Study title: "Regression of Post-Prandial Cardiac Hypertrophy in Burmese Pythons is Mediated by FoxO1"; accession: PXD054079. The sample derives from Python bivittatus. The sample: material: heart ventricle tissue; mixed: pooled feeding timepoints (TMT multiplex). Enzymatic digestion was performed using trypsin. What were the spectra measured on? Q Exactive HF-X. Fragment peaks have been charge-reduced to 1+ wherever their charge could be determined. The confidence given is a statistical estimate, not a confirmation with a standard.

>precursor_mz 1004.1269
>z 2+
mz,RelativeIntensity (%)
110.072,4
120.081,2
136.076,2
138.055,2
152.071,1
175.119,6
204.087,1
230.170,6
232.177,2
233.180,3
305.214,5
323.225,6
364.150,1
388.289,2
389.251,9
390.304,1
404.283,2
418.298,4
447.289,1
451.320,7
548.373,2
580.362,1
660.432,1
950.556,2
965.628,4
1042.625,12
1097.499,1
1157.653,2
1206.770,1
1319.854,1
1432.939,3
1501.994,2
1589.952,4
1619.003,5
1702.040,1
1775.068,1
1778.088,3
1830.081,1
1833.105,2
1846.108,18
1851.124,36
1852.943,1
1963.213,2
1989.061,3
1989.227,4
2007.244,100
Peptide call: (+304.21)-IK(+304.21)DAGLILADTLR, 99%
Modified residues: a TMTpro tag on the N-terminus and a TMTpro tag on K2; Chemical formula: C78[13C]14H161N19[15N]4O25; Calculated mass: 2006.2385 Da; Explained intensity: 57%; Protein: Hydroxyacid-oxoacid transhydrogenase, mitochondrial (ADHFE1, A0A9F2KVH1); Precursor neutral mass: 2006.239 Da
What each peak is:
- 2007.244: precursor
- 1042.625: y10
- 389.251: y3
- 175.119: y1
- 1619.003: b10
- 305.214: tag ion
- 1589.952: y12
- 965.628: b3
- 418.298: b1
- 1432.939: b8
- 1157.653: y11
- 660.432: b7++
- 1702.040: b11-H2O
- 1206.770: b6
- 390.304: a1
- 1319.854: b7